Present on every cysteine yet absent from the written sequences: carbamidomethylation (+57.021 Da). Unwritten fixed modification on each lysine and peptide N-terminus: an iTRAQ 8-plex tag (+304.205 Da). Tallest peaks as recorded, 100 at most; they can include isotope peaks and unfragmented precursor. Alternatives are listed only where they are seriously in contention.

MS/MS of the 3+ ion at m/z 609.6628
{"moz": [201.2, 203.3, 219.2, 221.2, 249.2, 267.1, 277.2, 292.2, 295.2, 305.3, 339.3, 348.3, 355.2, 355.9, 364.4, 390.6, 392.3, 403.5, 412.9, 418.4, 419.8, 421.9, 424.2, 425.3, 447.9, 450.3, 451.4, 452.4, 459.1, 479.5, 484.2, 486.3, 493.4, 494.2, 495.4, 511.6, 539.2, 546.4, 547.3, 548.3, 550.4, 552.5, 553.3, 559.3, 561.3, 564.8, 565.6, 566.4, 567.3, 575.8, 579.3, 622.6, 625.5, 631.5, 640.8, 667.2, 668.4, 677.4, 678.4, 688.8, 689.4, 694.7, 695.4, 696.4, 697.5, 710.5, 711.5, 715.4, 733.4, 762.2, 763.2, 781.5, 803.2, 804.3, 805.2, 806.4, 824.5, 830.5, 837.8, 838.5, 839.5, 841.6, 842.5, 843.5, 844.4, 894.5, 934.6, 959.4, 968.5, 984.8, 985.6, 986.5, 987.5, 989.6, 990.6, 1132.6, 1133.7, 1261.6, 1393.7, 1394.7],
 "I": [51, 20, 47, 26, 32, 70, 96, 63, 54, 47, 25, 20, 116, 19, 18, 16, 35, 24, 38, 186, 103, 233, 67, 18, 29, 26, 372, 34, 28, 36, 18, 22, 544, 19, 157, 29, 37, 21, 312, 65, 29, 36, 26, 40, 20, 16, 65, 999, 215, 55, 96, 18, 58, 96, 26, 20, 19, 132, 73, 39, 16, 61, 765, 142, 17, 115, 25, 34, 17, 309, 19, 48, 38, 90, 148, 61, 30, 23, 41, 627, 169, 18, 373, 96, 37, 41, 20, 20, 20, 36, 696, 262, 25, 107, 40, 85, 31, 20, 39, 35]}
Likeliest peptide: IEYQFFEDK
ID confidence: 99%
Modified residues: only the fixed ones | Formula: C72[13C]14H127N17[15N]2O24 | Monoisotopic mass: 1825.9712 Da | Precursor mass error: -2.5 ppm | Cleavages seen: 8 of 8 | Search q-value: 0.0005 | Order not shown by the fragments: none
Annotated peaks: 566.4 y2; 695.4 y3; 985.6 b5; 838.5 b4; 493.4 b5^2; 842.5 y4; 451.4 y1; 547.3 b2; 986.5 b5 13C; 421.9 y4^2; 567.3 y2 13C; 418.4 b1; 839.5 b4 13C; 495.4 y5^2; 696.4 y3 13C; 677.4 y3-18; 710.5 b3; 989.6 y5; 419.8 b4^2; 843.5 y4 13C; 631.5 b7^2; 1132.6 b6; 990.6 y5 13C; 559.3 y6^2; 452.4 y1 13C; 1133.7 b6 13C; 824.5 y4-18; 640.8 y7^2; 711.5 b3 13C; 348.3 y3^2; 968.5 b5-17

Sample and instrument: The sample is from Rattus rattus. Recorded for this sample: material: INS-1E insulinoma cells; strain: INS-1E. The digesting enzyme was trypsin. The measurements used LTQ Orbitrap Velos as the mass spectrometer and CID for fragmentation. Expect fragment mass errors of up to 0.5 m/z.